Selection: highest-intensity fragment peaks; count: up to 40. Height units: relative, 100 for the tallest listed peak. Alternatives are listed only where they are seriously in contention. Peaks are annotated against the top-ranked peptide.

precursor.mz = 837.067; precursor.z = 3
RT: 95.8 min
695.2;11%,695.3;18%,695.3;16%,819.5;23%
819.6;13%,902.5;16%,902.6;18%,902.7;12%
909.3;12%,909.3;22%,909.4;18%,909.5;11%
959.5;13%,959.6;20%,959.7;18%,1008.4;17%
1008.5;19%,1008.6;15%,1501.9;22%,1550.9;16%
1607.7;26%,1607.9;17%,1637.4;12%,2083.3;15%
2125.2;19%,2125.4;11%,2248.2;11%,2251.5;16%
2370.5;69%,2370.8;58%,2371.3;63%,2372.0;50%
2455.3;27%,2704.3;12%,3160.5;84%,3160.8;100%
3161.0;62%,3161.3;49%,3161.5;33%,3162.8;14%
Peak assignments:
- 695.3: y6+
- 909.3: y8+
- 1008.5: y9+
- 1550.9: y14+
- 1607.7: y15+
- 902.6: b8+
- 959.6: b9+
- 695.2: b13++
- 1501.9: b14+
- 2248.2: b21+
Ranking: {"(cam)-AAAIIEYLGGEENIVDVDSC(cam)ASR": "very weak, 30%"}
Neutral mass: 2508.179 Da

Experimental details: The study covers Mycoplasmoides genitalium G37 and Mycoplasma mycoides subsp. capri str. GM12. Recorded for this sample: strain: JCVI-Syn3A; material: membrane-enriched cell fraction; genotype: synthetic minimal genome; medium: SP4 medium with 3 mg/mL maltose; time: stationary phase; extract: trypsin/Lys-C digest, C18 cleanup. Peptides were produced with trypsin as the protease. MS/MS acquired on LTQ Orbitrap Velos Pro. MS2 resolution: low (0.5 m/z tolerance).